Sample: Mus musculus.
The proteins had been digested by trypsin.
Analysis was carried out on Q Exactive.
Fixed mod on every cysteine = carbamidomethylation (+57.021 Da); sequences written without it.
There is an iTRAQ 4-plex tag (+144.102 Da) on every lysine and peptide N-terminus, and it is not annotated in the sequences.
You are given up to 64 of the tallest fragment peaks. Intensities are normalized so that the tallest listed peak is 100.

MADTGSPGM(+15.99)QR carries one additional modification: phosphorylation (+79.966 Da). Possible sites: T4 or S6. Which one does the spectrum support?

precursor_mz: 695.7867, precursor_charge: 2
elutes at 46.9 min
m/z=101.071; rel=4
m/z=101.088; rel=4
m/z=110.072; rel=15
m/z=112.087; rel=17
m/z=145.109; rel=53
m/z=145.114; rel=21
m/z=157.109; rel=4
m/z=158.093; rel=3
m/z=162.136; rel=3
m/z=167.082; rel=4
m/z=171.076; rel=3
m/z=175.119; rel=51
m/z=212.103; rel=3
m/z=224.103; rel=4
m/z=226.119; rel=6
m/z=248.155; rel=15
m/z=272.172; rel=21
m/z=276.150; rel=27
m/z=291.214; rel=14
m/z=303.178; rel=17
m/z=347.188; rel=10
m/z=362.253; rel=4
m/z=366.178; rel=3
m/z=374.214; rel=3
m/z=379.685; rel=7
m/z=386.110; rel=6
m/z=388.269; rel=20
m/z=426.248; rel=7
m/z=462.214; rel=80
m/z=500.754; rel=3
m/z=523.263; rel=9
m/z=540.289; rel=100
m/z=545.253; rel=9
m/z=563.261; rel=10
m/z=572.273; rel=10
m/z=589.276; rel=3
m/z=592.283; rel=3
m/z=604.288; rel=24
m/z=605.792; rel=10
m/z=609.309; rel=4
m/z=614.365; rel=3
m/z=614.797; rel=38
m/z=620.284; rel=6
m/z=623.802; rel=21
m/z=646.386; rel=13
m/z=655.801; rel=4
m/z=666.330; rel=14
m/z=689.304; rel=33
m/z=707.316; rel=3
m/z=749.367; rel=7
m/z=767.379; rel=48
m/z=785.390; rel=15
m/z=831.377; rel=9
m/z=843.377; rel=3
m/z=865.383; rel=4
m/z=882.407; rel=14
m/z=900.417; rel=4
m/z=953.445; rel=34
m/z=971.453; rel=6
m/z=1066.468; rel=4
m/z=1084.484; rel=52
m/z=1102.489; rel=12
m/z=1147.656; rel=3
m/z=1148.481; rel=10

The modification must be on S6, not on T4, to fit b4 at 563.261 and b5 at 620.284. The location is S6: MADTGS(+79.97)PGM(+15.99)QR.

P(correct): 0.99
Assigned peaks:
Q immonium	101.071
R-NH3 immonium	112.087
tag ion	145.109
y1-H2O	157.109
y1-NH3	158.093
y1	175.119
a1	248.155
b1	276.150
y2	303.178
b2	347.188
b3	462.214
y5-CH4SO	540.289
b4-H2O	545.253
b4	563.261
y5	604.288
b5	620.284
b6-H3PO4	689.304
y8-H3PO4	831.377
b8-H3PO4	843.377